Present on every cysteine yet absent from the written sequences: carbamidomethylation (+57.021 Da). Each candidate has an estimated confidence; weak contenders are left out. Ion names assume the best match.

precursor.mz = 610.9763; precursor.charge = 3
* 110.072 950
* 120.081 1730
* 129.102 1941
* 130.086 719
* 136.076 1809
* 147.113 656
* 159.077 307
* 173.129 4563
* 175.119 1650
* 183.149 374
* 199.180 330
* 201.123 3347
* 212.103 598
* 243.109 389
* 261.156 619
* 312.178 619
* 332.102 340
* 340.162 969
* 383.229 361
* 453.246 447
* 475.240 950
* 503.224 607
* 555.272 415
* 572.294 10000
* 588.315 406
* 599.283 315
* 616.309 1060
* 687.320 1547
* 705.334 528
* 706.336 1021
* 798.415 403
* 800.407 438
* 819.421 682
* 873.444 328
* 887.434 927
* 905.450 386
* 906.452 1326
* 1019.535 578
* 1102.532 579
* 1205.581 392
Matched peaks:
175.119 y1 +R
312.178 y2 +H
475.240 y3 +Y
572.294 y4 +P
687.320 y5 +D
800.407 y6 +L
887.434 y7 +S
1102.532 y10 +SGA
453.246 b4
616.309 b5 +Y
873.444 b8 +LSG
555.272 y4-NH3
599.283 b5-NH3
798.415 b7-H2O
183.149 a2
588.315 a5
159.077 internal AS
173.129 internal LS-CO
201.123 internal LS
212.103 internal PN
243.109 internal NQ
340.162 internal PNQ
503.224 internal PNQY
110.072 immonium H
136.076 immonium Y
ID: LPNQYLSGASLDPYHR
Conf.: 99%
Chemical formula: C82H123N23O25 | Precursor error: +0.6 ppm | Intensity explained: 75% | Backbone bonds with an ion: 11 of 15 | Precursor neutral mass: 1829.907 Da

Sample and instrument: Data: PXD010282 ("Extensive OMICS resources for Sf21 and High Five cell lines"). The study's record names Spodoptera frugiperda and Trichoplusia ni. Conditions of this sample: strain: Sf21; material: cells; extract: tryptic peptides, high pH reversed-phase prefractionated; method: MaxQuant Andromeda peak list, HCD FTMS. Proteolysis: trypsin. The peak lists were processed by MaxQuant, which moves fragments of known charge to their 1+ m/z.